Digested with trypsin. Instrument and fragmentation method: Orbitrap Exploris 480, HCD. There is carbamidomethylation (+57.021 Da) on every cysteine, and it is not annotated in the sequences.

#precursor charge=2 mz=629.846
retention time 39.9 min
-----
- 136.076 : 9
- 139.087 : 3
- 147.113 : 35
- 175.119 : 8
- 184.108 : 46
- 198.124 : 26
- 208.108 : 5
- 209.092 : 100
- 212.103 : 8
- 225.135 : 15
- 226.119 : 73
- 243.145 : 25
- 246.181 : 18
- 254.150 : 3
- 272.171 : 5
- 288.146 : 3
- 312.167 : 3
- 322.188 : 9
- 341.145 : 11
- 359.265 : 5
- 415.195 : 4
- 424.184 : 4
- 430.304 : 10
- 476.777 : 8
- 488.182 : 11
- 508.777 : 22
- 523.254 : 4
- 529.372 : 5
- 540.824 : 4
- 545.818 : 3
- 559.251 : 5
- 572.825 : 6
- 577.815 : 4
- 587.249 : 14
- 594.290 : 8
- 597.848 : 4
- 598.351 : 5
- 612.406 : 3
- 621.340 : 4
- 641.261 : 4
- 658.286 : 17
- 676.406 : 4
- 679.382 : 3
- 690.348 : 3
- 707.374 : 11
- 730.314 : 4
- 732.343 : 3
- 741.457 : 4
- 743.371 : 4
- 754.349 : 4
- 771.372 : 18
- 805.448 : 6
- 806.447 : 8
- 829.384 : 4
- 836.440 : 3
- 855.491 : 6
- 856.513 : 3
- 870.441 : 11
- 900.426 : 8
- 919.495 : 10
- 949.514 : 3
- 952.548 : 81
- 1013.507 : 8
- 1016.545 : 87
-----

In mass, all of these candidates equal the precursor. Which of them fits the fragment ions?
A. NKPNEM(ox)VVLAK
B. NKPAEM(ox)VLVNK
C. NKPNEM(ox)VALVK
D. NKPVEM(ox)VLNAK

The answer is C.

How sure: 0.99
Peak annotations: 147.113: y1; 184.108: int PN-CO; 212.103: int PN; 225.135: b2-H2O; 226.119: b2-NH3; 243.145: b2; 246.181: y2; 322.188: b3-H2O; 341.145: int PNE; 359.265: y3; 415.195: b7 2+; 430.304: y4; 476.777: y9-CH4SO 2+; 488.182: int PNEM(ox); 508.777: y9 2+; 529.372: y5; 540.824: y10-CH4SO 2+; 572.825: y10 2+; 587.249: int PNEM(ox)V; 597.848: prec-CH4SO 2+; 598.351: prec-CH4SO 2+ iso1; 612.406: y6-CH4SO; 621.340: prec-NH3 2+; 658.286: int PNEM(ox)VA; 676.406: y6; 730.314: b6; 805.448: y7; 829.384: b7; 855.491: y8-CH4SO; 900.426: b8; 919.495: y8; 949.514: b9-CH4SO; 952.548: y9-CH4SO; 1013.507: b9; 1016.545: y9